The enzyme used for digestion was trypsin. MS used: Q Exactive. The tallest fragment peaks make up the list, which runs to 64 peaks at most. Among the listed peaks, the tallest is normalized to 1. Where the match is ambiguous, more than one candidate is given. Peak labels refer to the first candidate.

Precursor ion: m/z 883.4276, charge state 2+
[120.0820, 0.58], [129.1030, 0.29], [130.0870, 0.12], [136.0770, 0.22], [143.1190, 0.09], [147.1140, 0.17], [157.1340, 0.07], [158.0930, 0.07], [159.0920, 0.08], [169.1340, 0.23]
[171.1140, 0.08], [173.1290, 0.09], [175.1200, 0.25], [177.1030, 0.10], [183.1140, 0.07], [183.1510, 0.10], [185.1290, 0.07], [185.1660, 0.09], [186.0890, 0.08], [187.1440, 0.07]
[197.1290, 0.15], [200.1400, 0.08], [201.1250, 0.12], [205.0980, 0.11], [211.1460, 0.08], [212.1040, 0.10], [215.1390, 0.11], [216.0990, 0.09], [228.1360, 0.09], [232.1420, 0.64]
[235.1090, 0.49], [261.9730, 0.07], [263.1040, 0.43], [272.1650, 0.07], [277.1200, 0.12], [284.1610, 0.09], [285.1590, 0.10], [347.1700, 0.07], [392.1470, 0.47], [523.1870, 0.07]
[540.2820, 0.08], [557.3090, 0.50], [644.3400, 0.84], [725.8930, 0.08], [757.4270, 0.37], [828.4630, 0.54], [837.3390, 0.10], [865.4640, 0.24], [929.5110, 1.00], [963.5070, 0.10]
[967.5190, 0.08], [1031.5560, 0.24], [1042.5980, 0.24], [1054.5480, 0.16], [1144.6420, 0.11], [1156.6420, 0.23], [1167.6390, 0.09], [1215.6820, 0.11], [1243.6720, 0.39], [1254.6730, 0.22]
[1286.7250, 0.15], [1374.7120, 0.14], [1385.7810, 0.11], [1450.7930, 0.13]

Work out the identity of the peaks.
y(1) = 175.1200, y(2) = 232.1420, y(3) = 347.1700, y(5) = 557.3090, y(6) = 644.3400, y(7) = 757.4270, y(8) = 828.4630, y(9) = 929.5110, y(10) = 1042.5980, y(11) = 1156.6420, y(12) = 1243.6720, y(13) = 1374.7120, b(2) = 263.1040, b(3) = 392.1470, b(4) = 523.1870, y(1)-NH3 = 158.0930, y(5)-NH3 = 540.2820, a(2) = 235.1090, int. AL-CO = 157.1340, int. LS-CO = 173.1290, int. LS-H2O = 183.1140, int. PL-CO = 183.1510, int. AL = 185.1290, int. LT-CO = 187.1440, int. LT-H2O = 197.1290, int. NL-CO = 200.1400, int. LS = 201.1250, int. PL = 211.1460, int. LT = 215.1390, int. NL = 228.1360, int. FE = 277.1200, Imm-F = 120.0820

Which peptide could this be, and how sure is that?
DFEMSNLTALSPLDGR
ID confidence: 99%
Lower-ranked matches: none close

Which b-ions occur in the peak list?
b2, b3 and b4.